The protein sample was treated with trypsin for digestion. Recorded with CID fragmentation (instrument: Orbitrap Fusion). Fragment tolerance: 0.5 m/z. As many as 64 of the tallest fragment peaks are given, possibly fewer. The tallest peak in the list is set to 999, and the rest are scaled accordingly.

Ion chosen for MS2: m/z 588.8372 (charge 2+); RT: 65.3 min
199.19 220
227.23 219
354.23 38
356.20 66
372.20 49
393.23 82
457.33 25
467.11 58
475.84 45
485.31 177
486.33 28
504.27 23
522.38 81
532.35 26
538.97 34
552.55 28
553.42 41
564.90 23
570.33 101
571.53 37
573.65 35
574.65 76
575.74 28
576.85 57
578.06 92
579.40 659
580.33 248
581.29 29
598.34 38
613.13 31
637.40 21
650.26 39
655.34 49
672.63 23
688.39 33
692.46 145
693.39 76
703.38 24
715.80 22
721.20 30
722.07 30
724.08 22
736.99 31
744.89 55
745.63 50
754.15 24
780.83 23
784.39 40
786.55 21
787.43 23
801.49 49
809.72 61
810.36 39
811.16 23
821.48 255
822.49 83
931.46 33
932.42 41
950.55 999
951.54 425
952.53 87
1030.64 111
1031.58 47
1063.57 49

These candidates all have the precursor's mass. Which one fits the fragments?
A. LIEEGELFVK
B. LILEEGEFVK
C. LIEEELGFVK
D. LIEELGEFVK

Result: D, LIEELGEFVK.

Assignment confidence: 99%
What each peak is:
199.19	a2+
227.23	b2+
356.20	b3+
393.23	y3+
457.33	a4+
475.84	y8++
485.31	b4+
486.33	b4+ iso1
504.27	y4-H2O+
522.38	y4+
532.35	y9++
570.33	a5+
579.40	y5+
580.33	y5+ iso1
598.34	b5+
637.40	b6-H2O+
655.34	b6+
692.46	y6+
693.39	y6+ iso1
784.39	b7+
821.48	y7+
822.49	y7+ iso1
931.46	b8+
950.55	y8+
951.54	y8+ iso1
1030.64	b9+
1031.58	b9+ iso1
1063.57	y9+